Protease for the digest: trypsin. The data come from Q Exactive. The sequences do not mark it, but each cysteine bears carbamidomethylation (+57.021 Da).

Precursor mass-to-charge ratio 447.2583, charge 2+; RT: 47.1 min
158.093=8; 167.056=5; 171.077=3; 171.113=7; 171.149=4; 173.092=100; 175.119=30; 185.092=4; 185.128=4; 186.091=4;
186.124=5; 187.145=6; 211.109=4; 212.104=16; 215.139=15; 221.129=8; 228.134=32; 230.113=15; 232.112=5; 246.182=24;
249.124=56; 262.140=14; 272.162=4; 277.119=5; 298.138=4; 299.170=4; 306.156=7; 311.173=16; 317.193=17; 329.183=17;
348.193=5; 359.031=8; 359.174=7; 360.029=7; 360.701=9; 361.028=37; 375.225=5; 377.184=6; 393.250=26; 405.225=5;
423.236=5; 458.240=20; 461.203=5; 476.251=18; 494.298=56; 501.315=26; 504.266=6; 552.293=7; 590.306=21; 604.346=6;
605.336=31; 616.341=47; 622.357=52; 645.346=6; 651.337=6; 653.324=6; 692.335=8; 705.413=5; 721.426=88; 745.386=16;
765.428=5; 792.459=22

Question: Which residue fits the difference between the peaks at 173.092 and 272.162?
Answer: Here the gap is 99.070, a match for valine (V) with its residue mass of 99.068.

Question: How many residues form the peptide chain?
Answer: 8 residues in total.

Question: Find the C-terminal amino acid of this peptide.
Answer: K, lysine.

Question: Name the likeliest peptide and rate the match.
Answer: TAVQTFVK
Confidence: 99%

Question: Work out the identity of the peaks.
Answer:
173.092  b2
721.426  y6
494.298  y4
249.124  int. TF
622.357  y5
228.134  int. VQ
605.336  y5-NH3
393.250  y3
246.182  y2
792.459  y7
476.251  int. VQTF
329.183  int. VQT
311.173  int. VQT-H2O
212.104  int. QT-H2O
230.113  int. QT
221.129  int. TF-CO
359.174  int. QTF-H2O
171.113  int. AV
377.184  int. QTF
604.346  y5-H2O
348.193  int. TFV
299.170  int. AVQ
272.162  b3

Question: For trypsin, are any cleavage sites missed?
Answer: None present.